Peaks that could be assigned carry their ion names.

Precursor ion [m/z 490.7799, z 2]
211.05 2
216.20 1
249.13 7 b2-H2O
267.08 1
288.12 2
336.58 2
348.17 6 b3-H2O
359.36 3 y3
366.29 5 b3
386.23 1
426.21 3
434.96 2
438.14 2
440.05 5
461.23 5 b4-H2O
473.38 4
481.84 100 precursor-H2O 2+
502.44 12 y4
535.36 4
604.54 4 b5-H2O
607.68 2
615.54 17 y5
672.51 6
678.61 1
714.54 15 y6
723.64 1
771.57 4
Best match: EHVIE(me)ALR
ID confidence: possible, 55%
Competing matches: EHVLQINK [unlikely, 35%]
More than one sequence is compatible with the scan.
Observed mass: 979.545 Da

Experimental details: The sample was obtained from Homo sapiens. The sample: strain: MCF-7; material: cells; extract: immunoprecipitate, in-gel trypsin digest. Enzyme used for proteolysis: trypsin. The fragment scans are low resolution (about ±0.5 m/z).